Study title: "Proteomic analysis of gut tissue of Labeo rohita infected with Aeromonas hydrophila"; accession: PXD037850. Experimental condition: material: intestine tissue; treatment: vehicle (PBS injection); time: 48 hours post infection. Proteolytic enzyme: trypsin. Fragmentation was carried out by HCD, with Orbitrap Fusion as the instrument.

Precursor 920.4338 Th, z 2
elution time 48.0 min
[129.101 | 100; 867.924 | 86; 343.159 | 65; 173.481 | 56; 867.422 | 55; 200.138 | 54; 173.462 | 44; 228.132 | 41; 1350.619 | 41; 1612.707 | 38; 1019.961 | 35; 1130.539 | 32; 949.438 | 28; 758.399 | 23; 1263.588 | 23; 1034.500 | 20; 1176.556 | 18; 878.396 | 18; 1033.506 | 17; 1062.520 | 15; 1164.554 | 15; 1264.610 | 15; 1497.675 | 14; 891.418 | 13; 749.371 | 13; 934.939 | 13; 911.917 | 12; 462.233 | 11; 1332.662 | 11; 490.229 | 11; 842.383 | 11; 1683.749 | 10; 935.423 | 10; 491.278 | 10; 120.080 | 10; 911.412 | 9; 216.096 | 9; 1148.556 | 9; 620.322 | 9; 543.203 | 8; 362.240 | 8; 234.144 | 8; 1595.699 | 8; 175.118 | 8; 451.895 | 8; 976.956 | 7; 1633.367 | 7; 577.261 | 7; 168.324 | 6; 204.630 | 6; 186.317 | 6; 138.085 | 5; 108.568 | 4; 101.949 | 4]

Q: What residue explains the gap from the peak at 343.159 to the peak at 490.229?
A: Between the peaks lies a gap of 147.070, matching phenylalanine (F), for which the residue mass is 147.068.

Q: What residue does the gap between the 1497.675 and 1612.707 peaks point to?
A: The two peaks differ by 115.032; this matches aspartate (D), residue mass 115.027.

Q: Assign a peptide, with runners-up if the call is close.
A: [Carbamidomethyl]-VADFSSNLAEEEEKSK
P(correct): 0.85

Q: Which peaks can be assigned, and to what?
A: 120.080 is immonium F, 129.101 is a(1), 200.138 is a(2), 228.132 is b(2), 234.144 is y(2), 343.159 is b(3), 362.240 is y(3), 462.233 is a(4), 490.229 is b(4), 491.278 is y(4), 577.261 is b(5), 620.322 is y(5), 749.371 is y(6), 842.383 is y(15)++, 878.396 is y(7), 891.418 is b(8), 911.412 is parent-H2O++, 911.917 is parent-NH3++, 949.438 is y(8), 1062.520 is y(9), 1176.556 is y(10), 1263.588 is y(11), 1350.619 is y(12), 1497.675 is y(13), 1595.699 is y(14)-NH3, 1612.707 is y(14), 1683.749 is y(15)

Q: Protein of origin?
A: Myosin-11-like isoform X1 (ROHU_015601, A0A498NNZ3), residues 884 to 899.

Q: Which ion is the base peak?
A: m/z 129.101 = a(1); the first residue (V), charge 1+, minus CO.

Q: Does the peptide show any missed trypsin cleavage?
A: The peptide has 1, after K14.